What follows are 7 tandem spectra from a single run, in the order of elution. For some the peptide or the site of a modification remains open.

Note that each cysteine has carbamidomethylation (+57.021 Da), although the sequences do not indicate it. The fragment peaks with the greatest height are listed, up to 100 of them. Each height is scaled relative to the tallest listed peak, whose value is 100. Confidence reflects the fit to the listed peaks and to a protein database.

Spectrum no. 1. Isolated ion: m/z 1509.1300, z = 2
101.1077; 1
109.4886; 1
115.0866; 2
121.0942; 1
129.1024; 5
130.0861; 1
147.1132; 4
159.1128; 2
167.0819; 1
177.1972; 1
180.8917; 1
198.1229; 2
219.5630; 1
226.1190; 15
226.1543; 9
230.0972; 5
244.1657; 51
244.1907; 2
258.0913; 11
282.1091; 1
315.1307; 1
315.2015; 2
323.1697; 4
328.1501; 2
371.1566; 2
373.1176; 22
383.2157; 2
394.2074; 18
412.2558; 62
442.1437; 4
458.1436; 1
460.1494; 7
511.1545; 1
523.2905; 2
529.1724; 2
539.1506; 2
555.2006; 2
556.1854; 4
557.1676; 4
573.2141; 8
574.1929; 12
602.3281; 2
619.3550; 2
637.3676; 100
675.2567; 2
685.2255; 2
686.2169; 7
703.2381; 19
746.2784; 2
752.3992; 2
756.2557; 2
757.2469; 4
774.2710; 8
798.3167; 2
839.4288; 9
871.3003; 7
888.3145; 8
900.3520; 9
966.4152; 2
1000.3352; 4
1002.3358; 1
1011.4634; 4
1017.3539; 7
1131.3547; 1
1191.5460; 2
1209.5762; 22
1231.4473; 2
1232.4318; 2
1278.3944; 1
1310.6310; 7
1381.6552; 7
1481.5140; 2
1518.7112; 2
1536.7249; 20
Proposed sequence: SVPCDSNEANEMM[Oxidation]PETPTGDSDPQPAPK
Assignment confidence: 45%
Other candidates: SVPCDSNEANEM[Oxidation]MPETPTGDSDPQPAPK, probability 45%
Interpreted peaks for the leading candidate: 147.1132 [y1] | 244.1657 [y2] | 315.2015 [y3] | 412.2558 [y4] | 637.3676 [y6] | 752.3992 [y7] | 839.4288 [y8] | 1011.4634 [y10] | 1209.5762 [y12] | 1310.6310 [y13] | 1536.7249 [y15] | 1481.5140 [b13] | 129.1024 [y1-H2O] | 130.0861 [y1-NH3] | 226.1543 [y2-H2O] | 523.2905 [y5-NH3] | 1191.5460 [y12-H2O] | 1518.7112 [y15-H2O] | 159.1128 [a2] | 198.1229 [PQ-CO internal] | 226.1190 [PQ internal] | 230.0972 [PC-CO internal] | 258.0913 [PC internal] | 315.1307 [NEA internal] | 323.1697 [PQP internal] | 328.1501 [PET internal] | 371.1566 [PTGD internal] | 373.1176 [PCD internal] | 394.2074 [PQPA internal] | 460.1494 [PCDS internal] | 573.2141 [PTGDSD internal] | 574.1929 [PCDSN internal] | 703.2381 [PCDSNE internal] | 101.1077 [imm K]

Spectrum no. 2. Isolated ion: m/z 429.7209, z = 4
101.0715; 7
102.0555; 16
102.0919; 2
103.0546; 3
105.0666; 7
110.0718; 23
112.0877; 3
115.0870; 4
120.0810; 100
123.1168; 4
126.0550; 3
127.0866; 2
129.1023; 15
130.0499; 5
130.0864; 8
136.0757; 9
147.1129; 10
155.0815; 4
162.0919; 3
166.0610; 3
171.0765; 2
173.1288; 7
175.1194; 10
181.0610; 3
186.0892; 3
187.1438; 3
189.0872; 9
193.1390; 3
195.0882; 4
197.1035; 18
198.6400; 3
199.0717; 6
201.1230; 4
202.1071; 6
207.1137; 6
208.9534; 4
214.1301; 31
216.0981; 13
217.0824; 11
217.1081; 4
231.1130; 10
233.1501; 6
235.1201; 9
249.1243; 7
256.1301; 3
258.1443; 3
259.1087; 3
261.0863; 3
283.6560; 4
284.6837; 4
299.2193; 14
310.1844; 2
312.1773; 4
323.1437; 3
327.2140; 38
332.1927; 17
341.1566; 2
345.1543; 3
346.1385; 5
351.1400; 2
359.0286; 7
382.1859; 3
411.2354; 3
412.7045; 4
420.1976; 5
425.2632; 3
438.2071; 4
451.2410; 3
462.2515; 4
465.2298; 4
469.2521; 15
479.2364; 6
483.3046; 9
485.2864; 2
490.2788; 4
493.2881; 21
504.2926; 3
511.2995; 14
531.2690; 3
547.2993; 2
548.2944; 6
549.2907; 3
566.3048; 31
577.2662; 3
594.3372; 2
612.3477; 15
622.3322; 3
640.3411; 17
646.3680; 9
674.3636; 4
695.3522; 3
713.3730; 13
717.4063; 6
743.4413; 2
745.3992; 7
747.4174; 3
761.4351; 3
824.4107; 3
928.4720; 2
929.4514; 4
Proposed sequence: GRLPSEFSQFPHGQK picked at isotope +1
Assignment confidence: 50%
Other candidates: GRLPSEFSQ[Deamidated]FPHGQK, probability 40%
Interpreted peaks for the leading candidate: 147.1129 [y1] | 332.1927 [y3] | 469.2521 [y4] | 566.3048 [y5] | 283.6560 [y5²⁺] | 713.3730 [y6] | 928.4720 [y8] | 214.1301 [b2] | 327.2140 [b3] | 511.2995 [b5] | 640.3411 [b6] | 129.1023 [y1-H2O] | 130.0864 [y1-NH3] | 258.1443 [y2-NH3] | 451.2410 [y4-H2O] | 824.4107 [y7-NH3] | 412.7045 [y7-NH3²⁺] | 197.1035 [b2-NH3] | 310.1844 [b3-NH3] | 493.2881 [b5-H2O] | 622.3322 [b6-H2O] | 299.2193 [a3] | 483.3046 [a5] | 612.3477 [a6] | 186.0892 [GQ internal] | 189.0872 [SE-CO internal] | 195.0882 [HG internal] | 199.0717 [SE-H2O internal] | 216.0981 [SQ internal] | 217.0824 [SE internal] | 235.1201 [PH internal] | 323.1437 [HGQ internal] | 382.1859 [FPH internal] | 420.1976 [PHGQ internal] | 101.0715 [imm Q] | 102.0555 [imm E] | 110.0718 [imm H] | 112.0877 [imm R-NH3] | 120.0810 [imm F]

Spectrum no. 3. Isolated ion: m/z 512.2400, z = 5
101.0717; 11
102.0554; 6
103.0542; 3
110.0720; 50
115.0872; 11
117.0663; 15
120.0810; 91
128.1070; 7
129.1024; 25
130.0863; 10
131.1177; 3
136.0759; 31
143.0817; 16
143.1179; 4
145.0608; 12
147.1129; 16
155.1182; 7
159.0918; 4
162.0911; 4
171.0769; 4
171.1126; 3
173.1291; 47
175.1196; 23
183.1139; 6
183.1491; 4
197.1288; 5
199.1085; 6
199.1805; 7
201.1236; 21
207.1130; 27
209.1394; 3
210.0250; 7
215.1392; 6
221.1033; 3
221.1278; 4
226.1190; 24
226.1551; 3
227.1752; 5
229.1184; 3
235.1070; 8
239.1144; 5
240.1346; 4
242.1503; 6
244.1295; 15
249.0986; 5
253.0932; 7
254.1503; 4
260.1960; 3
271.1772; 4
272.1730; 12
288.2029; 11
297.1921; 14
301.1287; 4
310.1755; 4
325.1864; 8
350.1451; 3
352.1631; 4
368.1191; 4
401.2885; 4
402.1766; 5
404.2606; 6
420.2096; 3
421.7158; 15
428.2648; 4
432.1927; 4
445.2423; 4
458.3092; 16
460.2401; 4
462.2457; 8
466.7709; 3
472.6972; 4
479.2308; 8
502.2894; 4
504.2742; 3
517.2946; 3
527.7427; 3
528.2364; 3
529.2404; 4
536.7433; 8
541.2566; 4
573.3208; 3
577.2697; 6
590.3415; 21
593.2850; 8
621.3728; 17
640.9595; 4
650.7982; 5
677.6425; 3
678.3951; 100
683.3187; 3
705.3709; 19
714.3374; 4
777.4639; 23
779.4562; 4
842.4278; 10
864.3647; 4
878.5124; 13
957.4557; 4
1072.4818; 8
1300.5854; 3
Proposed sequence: GSFSIQHTYHVDIN[Deamidated]DHDWTRK
Assignment confidence: 90%
Other candidates: none found
Modified residues: deamidation on N14 | Matched intensity: 39% | Stretches of unproven order: G1-S2, F3-V11, T19-R20
Interpreted peaks: 147.1129 [y1] | 404.2606 [y3] | 590.3415 [y4] | 705.3709 [y5] | 842.4278 [y6] | 421.7158 [y6²⁺] | 957.4557 [y7] | 479.2308 [y7²⁺] | 1072.4818 [y8] | 536.7433 [y8²⁺] | 593.2850 [y9²⁺] | 1300.5854 [y10] | 650.7982 [y10²⁺] | 145.0608 [b2] | 129.1024 [y1-H2O] | 130.0863 [y1-NH3] | 573.3208 [y4-NH3] | 527.7427 [y8-H2O²⁺] | 528.2364 [y8-NH3²⁺] | 117.0663 [a2] | 352.1631 [HVD internal] | 368.1191 [N[Deamidated]DH internal] | 402.1766 [HTY internal] | 101.0717 [imm Q] | 110.0720 [imm H] | 120.0810 [imm F] | 136.0759 [imm Y] | 159.0918 [imm W]

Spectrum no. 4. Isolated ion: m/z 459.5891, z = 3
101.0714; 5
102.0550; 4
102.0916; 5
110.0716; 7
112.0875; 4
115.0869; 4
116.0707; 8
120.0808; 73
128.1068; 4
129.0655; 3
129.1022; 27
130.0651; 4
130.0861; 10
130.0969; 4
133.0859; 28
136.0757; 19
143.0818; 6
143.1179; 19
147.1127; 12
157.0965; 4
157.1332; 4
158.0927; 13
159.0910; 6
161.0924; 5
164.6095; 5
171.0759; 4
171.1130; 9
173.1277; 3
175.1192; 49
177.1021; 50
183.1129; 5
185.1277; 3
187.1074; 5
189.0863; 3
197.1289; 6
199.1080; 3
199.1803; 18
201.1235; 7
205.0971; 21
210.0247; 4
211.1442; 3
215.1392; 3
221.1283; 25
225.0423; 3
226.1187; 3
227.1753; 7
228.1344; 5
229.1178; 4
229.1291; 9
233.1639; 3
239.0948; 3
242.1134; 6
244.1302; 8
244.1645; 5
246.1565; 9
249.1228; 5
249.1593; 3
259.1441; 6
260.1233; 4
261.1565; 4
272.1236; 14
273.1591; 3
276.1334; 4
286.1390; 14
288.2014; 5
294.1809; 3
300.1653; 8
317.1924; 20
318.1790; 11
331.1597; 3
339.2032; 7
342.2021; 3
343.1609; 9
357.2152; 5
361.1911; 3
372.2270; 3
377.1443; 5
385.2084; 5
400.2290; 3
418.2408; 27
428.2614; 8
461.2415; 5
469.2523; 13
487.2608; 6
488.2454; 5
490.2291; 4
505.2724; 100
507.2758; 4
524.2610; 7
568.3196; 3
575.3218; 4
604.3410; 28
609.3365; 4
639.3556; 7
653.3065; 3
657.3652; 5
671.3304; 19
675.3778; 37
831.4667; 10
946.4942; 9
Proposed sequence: GFILDGVAVSTAAR
Assignment confidence: 99%
Other candidates: none found
Modified residues: none | Matched intensity: 67% | Stretches of unproven order: G1-F2, G6-V7
Interpreted peaks: 175.1192 [y1] | 246.1565 [y2] | 317.1924 [y3] | 418.2408 [y4] | 505.2724 [y5] | 604.3410 [y6] | 675.3778 [y7] | 831.4667 [y9] | 946.4942 [y10] | 205.0971 [b2] | 318.1790 [b3] | 158.0927 [y1-NH3] | 229.1291 [y2-NH3] | 400.2290 [y4-H2O] | 487.2608 [y5-H2O] | 488.2454 [y5-NH3] | 657.3652 [y7-H2O] | 177.1021 [a2] | 115.0869 [AA-CO internal] | 129.1022 [GV-CO internal] | 143.0818 [AA internal] | 143.1179 [VA-CO internal] | 157.0965 [GV internal] | 161.0924 [ST-CO internal] | 171.0759 [ST-H2O internal] | 171.1130 [VA internal] | 187.1074 [VS internal] | 189.0863 [ST internal] | 199.1803 [IL-CO internal] | 201.1235 [LD-CO internal] | 226.1187 [TAA-H2O internal] | 227.1753 [IL internal] | 228.1344 [GVA internal] | 229.1178 [LD internal] | 242.1134 [STA-H2O internal] | 244.1302 [TAA internal] | 260.1233 [STA internal] | 272.1236 [DGV internal] | 286.1390 [LDG internal] | 331.1597 [STAA internal] | 342.2021 [ILD internal] | 343.1609 [DGVA internal] | 357.2152 [VAVS internal] | 385.2084 [LDGV internal] | 112.0875 [imm R-NH3] | 120.0808 [imm F]

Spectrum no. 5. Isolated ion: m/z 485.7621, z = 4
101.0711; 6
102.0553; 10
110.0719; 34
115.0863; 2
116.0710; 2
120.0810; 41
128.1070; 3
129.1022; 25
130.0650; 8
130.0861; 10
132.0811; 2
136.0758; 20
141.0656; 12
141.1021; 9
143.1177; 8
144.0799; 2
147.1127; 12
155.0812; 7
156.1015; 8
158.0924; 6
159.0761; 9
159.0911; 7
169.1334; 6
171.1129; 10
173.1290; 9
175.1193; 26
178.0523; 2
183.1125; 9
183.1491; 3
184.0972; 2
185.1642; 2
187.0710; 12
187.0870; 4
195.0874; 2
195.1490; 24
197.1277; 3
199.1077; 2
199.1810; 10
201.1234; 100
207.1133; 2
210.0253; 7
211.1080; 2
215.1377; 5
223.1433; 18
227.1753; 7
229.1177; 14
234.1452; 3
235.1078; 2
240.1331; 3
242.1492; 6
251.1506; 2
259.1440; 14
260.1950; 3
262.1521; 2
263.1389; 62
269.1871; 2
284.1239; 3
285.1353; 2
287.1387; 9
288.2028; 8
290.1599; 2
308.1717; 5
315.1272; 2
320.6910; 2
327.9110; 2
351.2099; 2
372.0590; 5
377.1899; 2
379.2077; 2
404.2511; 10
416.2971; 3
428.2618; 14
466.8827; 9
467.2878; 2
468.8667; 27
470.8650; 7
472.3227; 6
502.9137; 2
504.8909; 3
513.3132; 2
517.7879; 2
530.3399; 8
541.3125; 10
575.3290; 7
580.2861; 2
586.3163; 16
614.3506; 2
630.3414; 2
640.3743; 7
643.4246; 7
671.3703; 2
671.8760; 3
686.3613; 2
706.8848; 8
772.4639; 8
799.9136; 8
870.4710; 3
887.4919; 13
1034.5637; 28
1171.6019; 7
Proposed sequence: DILGEAGLHFDELNKLR
Assignment confidence: 99%
Other candidates: none found
Modified residues: none | Matched intensity: 41% | Stretches of unproven order: D1-I2, G4-E5, G7-L8
Interpreted peaks: 175.1193 [y1] | 288.2028 [y2] | 416.2971 [y3] | 530.3399 [y4] | 643.4246 [y5] | 772.4639 [y6] | 887.4919 [y7] | 1034.5637 [y8] | 517.7879 [y8²⁺] | 586.3163 [y9²⁺] | 671.3703 [y11²⁺] | 706.8848 [y12²⁺] | 799.9136 [y14²⁺] | 229.1177 [b2] | 158.0924 [y1-NH3] | 513.3132 [y4-NH3] | 870.4710 [y7-NH3] | 211.1080 [b2-H2O] | 201.1234 [a2] | 242.1492 [AGL internal] | 308.1717 [GLH internal] | 315.1272 [GEAG internal] | 379.2077 [AGLH internal] | 102.0553 [imm E] | 110.0719 [imm H] | 120.0810 [imm F] | 671.8760 [y11²⁺ isotope]

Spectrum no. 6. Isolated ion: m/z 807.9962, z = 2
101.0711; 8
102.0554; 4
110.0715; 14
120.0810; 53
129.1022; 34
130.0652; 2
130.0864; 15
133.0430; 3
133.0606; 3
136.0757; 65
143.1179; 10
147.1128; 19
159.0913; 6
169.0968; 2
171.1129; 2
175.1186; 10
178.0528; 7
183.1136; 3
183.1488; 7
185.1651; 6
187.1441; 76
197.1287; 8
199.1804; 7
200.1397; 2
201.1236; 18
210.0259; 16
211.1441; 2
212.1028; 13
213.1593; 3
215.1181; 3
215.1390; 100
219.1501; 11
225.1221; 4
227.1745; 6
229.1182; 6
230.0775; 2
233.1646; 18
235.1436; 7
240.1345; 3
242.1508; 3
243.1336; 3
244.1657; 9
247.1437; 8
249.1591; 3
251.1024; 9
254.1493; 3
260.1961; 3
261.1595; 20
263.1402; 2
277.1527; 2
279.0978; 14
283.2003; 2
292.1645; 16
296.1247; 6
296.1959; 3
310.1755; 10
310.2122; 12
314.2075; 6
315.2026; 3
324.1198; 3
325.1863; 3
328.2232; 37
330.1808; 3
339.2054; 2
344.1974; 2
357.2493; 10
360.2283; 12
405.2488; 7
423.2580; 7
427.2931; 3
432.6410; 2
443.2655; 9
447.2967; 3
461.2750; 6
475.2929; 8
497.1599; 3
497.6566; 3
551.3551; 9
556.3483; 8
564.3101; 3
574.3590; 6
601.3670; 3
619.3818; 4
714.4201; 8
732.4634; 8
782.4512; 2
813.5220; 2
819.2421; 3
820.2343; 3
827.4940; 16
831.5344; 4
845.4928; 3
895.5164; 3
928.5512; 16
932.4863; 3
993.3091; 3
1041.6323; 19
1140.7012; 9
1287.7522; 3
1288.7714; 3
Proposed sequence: TLLFVITLYKLYK
Assignment confidence: 99%
Other candidates: none found
Modified residues: none | Matched intensity: 69% | Stretches of unproven order: T1-L2
Interpreted peaks: 147.1128 [y1] | 310.1755 [y2] | 423.2580 [y3] | 551.3551 [y4] | 714.4201 [y5] | 827.4940 [y6] | 928.5512 [y7] | 1041.6323 [y8] | 1140.7012 [y9] | 215.1390 [b2] | 328.2232 [b3] | 475.2929 [b4] | 574.3590 [b5] | 129.1022 [y1-H2O] | 130.0864 [y1-NH3] | 292.1645 [y2-H2O] | 405.2488 [y3-H2O] | 197.1287 [b2-H2O] | 310.2122 [b3-H2O] | 556.3483 [b5-H2O] | 187.1441 [a2] | 447.2967 [a4] | 185.1651 [VI-CO internal] | 199.1804 [LL-CO internal] | 213.1593 [VI internal] | 219.1501 [FV-CO internal] | 227.1745 [LL internal] | 233.1646 [LF-CO internal] | 247.1437 [FV internal] | 249.1591 [LY-CO internal] | 261.1595 [LF internal] | 277.1527 [LY internal] | 296.1959 [VIT-H2O internal] | 314.2075 [VIT internal] | 360.2283 [LFV internal] | 427.2931 [VITL internal] | 461.2750 [FVIT internal] | 120.0810 [imm F] | 136.0757 [imm Y]

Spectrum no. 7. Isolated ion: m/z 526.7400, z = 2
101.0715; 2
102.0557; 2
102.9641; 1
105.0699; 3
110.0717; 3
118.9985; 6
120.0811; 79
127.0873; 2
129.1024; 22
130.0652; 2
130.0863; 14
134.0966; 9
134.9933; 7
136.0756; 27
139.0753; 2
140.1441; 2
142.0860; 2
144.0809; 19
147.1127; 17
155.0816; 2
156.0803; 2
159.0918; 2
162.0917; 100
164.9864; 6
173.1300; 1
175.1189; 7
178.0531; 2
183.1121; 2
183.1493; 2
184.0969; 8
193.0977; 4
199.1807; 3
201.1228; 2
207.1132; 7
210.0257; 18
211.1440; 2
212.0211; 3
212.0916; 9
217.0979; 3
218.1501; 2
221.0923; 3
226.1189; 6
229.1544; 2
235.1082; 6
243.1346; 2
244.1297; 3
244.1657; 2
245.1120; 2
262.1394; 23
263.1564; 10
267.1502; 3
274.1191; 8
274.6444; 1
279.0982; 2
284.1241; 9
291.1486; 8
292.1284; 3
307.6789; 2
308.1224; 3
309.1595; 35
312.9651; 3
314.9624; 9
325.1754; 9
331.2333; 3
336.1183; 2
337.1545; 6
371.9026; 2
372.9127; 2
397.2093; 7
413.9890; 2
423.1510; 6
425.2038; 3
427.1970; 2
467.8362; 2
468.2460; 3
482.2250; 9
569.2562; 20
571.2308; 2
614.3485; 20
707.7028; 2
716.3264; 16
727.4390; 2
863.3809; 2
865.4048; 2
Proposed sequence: [Acetyl]-FFFSGYDK
Assignment confidence: 99%
Other candidates: none found
Modified residues: acetylation on the N-terminus | Matched intensity: 62% | Stretches of unproven order: F1-F2
Interpreted peaks: 147.1127 [y1] | 262.1394 [y2] | 425.2038 [y3] | 482.2250 [y4] | 569.2562 [y5] | 716.3264 [y6] | 337.1545 [b2] | 129.1024 [y1-H2O] | 130.0863 [y1-NH3] | 244.1297 [y2-H2O] | 245.1120 [y2-NH3] | 162.0917 [a1] | 309.1595 [a2] | 193.0977 [GY-CO internal] | 207.1132 [FS-CO internal] | 217.0979 [FS-H2O internal] | 221.0923 [GY internal] | 235.1082 [FS internal] | 274.1191 [FSG-H2O internal] | 279.0982 [YD internal] | 292.1284 [FSG internal] | 308.1224 [SGY internal] | 336.1183 [GYD internal] | 423.1510 [SGYD internal] | 120.0811 [imm F] | 136.0756 [imm Y]

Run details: organism=Homo sapiens. Sample conditions: material: ejaculated spermatozoa. Digested with trypsin. Method used for fragmentation: HCD.